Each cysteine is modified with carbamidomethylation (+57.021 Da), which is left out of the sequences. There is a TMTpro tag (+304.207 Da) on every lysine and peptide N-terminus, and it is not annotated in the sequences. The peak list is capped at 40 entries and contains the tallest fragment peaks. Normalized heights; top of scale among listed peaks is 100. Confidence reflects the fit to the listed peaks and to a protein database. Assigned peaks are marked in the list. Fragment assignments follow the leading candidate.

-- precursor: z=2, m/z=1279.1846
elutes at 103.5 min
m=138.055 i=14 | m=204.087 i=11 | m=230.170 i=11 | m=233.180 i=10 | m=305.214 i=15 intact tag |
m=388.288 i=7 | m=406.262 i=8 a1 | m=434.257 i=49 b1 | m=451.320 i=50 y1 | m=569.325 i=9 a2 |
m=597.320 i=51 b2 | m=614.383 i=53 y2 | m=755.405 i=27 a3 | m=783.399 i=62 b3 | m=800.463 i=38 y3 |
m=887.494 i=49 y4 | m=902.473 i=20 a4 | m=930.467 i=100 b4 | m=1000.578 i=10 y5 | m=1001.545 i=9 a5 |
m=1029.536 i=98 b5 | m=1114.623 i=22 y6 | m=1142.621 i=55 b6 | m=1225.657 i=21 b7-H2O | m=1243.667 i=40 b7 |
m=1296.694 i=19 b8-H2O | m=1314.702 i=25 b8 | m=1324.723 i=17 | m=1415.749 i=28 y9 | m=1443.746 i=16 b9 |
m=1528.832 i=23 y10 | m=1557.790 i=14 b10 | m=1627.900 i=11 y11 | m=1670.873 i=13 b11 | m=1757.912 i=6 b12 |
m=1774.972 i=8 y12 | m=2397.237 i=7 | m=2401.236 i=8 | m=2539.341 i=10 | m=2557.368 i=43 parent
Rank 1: EYWFVLTAENLSWYK 0.99
Mods: only the fixed ones | Chemical formula: C112[13C]14H179N21[15N]4O31 | Monoisotopic mass: 2556.3550 Da | Share of listed intensity explained: 91% | Backbone bonds with an ion: 14 of 14 | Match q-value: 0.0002 | Source protein: Dynamin-1 (Dnm1, P21575) | Protein positions: 540-554 | Measured neutral mass: 2556.355 Da

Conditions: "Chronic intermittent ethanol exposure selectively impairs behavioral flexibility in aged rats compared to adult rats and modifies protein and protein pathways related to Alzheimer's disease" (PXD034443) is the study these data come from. Organism of origin: Rattus norvegicus. Cleavage enzyme: trypsin. The peptides were measured on Q Exactive HF.